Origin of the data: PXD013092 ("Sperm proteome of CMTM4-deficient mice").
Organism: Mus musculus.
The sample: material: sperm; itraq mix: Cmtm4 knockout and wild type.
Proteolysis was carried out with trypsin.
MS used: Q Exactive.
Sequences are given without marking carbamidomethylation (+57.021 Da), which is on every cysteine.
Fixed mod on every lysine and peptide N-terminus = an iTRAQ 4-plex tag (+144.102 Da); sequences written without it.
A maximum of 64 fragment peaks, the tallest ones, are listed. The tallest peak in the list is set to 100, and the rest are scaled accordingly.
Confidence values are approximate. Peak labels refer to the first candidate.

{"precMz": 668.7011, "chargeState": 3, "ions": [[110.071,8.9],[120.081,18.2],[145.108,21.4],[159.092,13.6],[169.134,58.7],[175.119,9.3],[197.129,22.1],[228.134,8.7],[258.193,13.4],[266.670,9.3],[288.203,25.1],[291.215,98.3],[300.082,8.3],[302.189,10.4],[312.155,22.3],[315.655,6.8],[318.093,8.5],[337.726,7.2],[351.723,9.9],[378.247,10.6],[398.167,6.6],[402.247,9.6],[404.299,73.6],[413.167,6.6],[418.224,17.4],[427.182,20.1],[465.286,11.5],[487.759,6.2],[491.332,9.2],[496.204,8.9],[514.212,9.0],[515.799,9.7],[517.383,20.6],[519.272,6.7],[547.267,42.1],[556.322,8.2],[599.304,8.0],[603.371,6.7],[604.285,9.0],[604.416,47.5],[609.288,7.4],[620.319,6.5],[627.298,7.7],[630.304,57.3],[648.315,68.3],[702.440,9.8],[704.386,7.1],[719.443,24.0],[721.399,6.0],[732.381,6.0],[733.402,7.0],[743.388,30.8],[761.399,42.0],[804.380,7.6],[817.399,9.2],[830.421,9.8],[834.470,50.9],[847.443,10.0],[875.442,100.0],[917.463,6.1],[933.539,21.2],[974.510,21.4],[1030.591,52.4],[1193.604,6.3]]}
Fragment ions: y1 +K = 291.215, y2 +I = 404.299, y3 +L = 517.383, y4 +S = 604.416, y5 +D = 719.443, y6 +D = 834.470, y7 +V = 933.539, y8 +P = 1030.591, y8 2+ = 515.799, b1 +I = 258.193, b2 +C = 418.224, b3 +E = 547.267, b4 +T = 648.315, b5 +L = 761.399, b6 +N = 875.442, b7 +V = 974.510, b4-H2O = 630.304, b5-H2O = 743.388, a3 = 519.272, a4 = 620.319, a5 = 733.402, a6 = 847.443, internal VP-CO = 169.134, internal VP = 197.129, internal LN = 228.134, internal DDS-H2O = 300.082, internal PVD = 312.155, internal DDS = 318.093, internal PVDD = 427.182, internal PVDDS = 514.212, internal PVDDSL = 627.298, intact tag = 145.108
First choice: ICETLNVPVDDSLIK
Posterior probability: 0.99
PTMs: only the fixed ones; Chemical formula: C82[13C]6H150N20[15N]2O28S; Calculated monoisotopic mass: 2003.0853 Da; Explained intensity: 77%; Backbone bonds with an ion: 14 of 14; Protein match: EF-hand domain-containing protein 1 (Efhc1, Q9D9T8); Protein positions: 610-624; Taxon: Mus musculus; Residues the ladder does not order: none